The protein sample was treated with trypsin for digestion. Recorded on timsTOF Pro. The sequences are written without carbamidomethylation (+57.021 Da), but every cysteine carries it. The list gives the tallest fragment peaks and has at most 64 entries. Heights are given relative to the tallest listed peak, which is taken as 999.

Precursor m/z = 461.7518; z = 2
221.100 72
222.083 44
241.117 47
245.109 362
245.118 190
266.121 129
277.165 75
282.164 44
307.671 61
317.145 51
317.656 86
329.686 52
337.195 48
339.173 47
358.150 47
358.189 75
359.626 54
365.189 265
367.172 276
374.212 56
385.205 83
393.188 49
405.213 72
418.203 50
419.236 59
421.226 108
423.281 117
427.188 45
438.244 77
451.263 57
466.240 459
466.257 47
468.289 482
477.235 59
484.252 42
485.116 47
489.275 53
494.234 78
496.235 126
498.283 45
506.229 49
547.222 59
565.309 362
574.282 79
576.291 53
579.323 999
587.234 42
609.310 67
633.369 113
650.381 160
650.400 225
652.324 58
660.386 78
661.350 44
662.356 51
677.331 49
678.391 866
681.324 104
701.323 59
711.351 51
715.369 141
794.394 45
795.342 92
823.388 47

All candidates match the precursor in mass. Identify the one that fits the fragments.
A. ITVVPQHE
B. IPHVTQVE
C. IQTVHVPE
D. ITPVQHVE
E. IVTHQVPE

E; IVTHQVPE. b and y ions with a match: 2 for A, 1 for B, 4 for C, 1 for D and 6 for E.

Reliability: strong
Assigned peaks: 245.109 y2; 365.189 int HQV; 367.172 int THQ; 405.213 y7++; 451.263 b4; 466.240 int VTHQ; 579.323 b5; 609.310 y5; 650.400 a6; 660.386 b6-H2O; 678.391 b6